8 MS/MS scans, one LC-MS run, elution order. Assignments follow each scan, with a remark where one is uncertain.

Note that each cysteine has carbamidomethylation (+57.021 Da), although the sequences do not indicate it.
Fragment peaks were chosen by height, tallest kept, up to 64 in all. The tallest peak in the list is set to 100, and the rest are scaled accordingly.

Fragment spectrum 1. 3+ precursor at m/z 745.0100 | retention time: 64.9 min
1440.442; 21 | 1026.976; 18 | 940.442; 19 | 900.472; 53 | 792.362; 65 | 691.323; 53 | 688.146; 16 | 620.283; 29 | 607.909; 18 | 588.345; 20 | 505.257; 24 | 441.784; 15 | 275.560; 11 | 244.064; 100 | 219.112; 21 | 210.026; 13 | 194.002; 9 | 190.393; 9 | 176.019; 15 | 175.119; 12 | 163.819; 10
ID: AKTGDLGGTGTCSSFTADVCAR via the M+1 peak (confidence 0.60) or none of these (confidence 0.40)
Matched peaks: 792.36 = y7, 691.32 = y6, 620.28 = y5, 505.26 = y4, 175.12 = y1

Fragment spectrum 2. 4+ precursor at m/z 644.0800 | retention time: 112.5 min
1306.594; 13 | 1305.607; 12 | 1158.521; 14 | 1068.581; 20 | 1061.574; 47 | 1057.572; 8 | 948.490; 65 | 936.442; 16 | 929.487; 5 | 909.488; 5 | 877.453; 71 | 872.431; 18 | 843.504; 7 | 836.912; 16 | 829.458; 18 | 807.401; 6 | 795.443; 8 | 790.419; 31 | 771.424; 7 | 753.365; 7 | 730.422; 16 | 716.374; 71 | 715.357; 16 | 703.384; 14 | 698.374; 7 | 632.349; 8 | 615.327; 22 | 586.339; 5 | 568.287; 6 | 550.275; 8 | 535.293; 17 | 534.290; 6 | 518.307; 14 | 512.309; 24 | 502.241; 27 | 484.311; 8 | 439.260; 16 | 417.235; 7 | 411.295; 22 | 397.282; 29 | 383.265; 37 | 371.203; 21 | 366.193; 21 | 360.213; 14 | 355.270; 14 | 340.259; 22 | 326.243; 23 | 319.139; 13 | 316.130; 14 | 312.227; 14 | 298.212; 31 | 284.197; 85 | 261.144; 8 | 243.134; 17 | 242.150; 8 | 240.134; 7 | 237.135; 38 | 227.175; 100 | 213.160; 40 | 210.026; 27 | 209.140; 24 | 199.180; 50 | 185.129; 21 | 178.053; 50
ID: HVFPSFDQEAFKAPAAITLMHSK via the M+1 peak (confidence 0.99)
PTMs: none; Intensity explained: 25%; From protein: Aminopeptidase-like protein AC3.5 (AC3.5, Q17405); Residues the ladder does not order: H1-V2, F3-S5, D7-A10, F11-A13, P14-A15, H21-K23
Matched peaks: 716.37 = y6, 237.14 = b2, 502.24 = y4, 209.14 = a2, 615.33 = y5, 371.20 = y3, 366.19 = b3-18, 1068.58 = y10, 872.43 = b16^2+, 829.46 = y7, 836.91 = b15^2+, 715.36 = b6, 1158.52 = b10, 550.28 = b5-18, 240.13 = int APA, 568.29 = b5, 929.49 = y17^2+

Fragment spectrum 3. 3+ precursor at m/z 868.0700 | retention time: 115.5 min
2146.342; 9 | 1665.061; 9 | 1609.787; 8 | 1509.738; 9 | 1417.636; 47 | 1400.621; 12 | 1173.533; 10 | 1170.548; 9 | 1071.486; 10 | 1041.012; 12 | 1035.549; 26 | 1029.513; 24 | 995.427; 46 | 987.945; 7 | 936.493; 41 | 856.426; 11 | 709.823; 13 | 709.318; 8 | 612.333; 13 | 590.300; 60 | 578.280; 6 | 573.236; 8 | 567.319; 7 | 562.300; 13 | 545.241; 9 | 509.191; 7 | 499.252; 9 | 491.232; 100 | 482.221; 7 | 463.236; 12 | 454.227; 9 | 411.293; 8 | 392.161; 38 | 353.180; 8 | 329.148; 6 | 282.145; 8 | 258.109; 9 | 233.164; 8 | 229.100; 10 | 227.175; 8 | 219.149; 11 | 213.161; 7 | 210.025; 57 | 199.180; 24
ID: IGAEQLPDSCLPFGMEVENHETK via the M+1 peak (confidence 0.90)
PTMs: only the fixed ones; Intensity explained: 29%; From protein: Protein clpf-1 (clpf-1, P52874); Residues the ladder does not order: I1-Q5, P7-C10, P12-F13, G14-E16, V17-K23
Matched peaks: 1417.64 = y12, 995.43 = y17^2+, 612.33 = b6, 709.82 = y12^2+ isotope, 1400.62 = y12-17, 856.43 = y7, 1071.49 = b10, 1173.53 = y10, 454.23 = int QLPD, 499.25 = b5, 258.11 = int GAE, 353.18 = b4-18, 573.24 = int PDSCL, 709.32 = y12^2+, 482.22 = b5-17, 329.15 = int AEQ

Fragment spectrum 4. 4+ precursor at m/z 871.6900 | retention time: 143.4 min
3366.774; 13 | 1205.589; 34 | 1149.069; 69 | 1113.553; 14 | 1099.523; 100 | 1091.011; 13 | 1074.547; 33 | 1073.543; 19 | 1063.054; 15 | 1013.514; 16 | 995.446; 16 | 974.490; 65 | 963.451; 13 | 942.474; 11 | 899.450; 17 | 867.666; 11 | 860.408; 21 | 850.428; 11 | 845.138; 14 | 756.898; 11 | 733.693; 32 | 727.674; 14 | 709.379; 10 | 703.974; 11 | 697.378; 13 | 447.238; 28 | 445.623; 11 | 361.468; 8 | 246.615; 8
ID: EYEHRVPLSSITHFTIDGDVLVNYIHWGGK via the M+1 peak (confidence 0.90)
PTMs: none; Intensity explained: 63%; From protein: 32 kDa GBP (lec-2, Q20684); Residues the ladder does not order: E1-T15, I16-D17, G18-D19, N23-Y24, I25-H26, W27-K30
Matched peaks: 1099.52 = b19^2+, 1149.07 = b20^2+, 974.49 = y8, 1205.59 = b21^2+, 1074.55 = y9 isotope, 447.24 = y4, 1073.54 = y9, 899.45 = b15^2+, 1013.51 = b17^2+, 697.38 = y6, 1091.01 = b19-17^2+

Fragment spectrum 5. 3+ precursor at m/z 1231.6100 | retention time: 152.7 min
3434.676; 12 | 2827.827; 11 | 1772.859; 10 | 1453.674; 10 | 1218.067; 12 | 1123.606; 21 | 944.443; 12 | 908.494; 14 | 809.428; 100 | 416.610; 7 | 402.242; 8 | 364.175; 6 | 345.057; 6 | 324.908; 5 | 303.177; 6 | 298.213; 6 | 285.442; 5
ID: AIILAAQQIQTGHQDFAIGGGMESMSQVPFYVQR via the M+1 peak (confidence 0.25) or AIILAAQQIQTGHQDFAIGGGMESMSQ[+0.9840]VPFYVQR (confidence 0.10) or AIILAAQ[+0.9840]QIQTGHQDFAIGGGMESMSQVPFYVQR (confidence 0.05) or AIILAAQQIQTGHQ[+0.9840]DFAIGGGMESMSQVPFYVQR (confidence 0.05) or none of these (confidence 0.55)
Matched peaks (top candidate): 809.43 = y6, 1123.61 = y9, 908.49 = y7, 1453.67 = y12-17, 402.24 = y3, 298.21 = b3, 303.18 = y2

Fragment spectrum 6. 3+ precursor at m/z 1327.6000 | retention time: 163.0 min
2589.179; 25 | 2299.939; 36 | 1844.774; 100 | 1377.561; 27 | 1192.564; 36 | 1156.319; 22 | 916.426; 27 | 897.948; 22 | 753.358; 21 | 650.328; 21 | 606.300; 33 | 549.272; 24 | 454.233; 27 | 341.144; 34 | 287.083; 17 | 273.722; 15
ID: CWTYETSIAVDKEVPNELPYNDYFEYFGPNYR via the M+1 peak (confidence 0.50) or CWTYETSIAVDKEVPN[+0.9840]ELPYNDYFEYFGPNYR (confidence 0.10) or none of these (confidence 0.40)
Matched peaks (top candidate): 1844.77 = y14, 341.14 = int PNE, 606.30 = y5, 916.43 = y7, 549.27 = y4, 753.36 = y6

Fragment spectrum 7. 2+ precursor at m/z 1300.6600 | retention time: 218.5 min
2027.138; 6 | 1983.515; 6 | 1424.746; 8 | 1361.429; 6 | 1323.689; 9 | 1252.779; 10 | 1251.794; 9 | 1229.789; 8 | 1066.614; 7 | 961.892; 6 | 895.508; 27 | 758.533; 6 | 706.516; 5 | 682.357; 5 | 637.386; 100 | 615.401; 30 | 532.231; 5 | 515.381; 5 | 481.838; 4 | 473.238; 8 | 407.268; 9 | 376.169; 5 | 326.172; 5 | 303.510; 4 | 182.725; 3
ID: EITFQNAEELTEEGLPFMILFK via the M+1 peak (confidence 0.55) or none of these (confidence 0.45)
Matched peaks: 895.51 = y7, 407.27 = y3, 1323.69 = y11, 1424.75 = y12, 473.24 = b4-18, 376.17 = int PFM, 326.17 = b3-18

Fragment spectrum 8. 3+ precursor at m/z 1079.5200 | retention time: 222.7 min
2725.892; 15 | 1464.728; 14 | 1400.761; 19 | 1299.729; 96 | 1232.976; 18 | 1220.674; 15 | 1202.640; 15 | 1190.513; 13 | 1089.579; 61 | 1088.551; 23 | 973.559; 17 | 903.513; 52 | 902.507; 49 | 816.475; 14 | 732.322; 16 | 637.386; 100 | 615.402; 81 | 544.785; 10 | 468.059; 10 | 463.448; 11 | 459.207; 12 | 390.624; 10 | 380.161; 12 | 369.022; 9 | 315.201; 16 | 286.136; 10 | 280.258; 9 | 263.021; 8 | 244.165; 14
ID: FGGQAGDVFSYQQGDFMTPIWSTVDQLLK via the M+1 peak (confidence 0.55) or none of these (confidence 0.45)
Matched peaks: 1299.73 = y11, 1089.58 = y9, 903.51 = y8, 1400.76 = y12, 732.32 = b8, 816.48 = y7, 380.16 = int FMT

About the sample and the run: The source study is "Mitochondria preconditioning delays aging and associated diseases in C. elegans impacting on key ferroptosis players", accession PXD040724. Sample origin: Caenorhabditis elegans. Recorded for this sample: material: whole worms; extract: tryptic digest of worm lysate. Enzymatic digestion was performed using trypsin. Mass spectrometer: Q Exactive.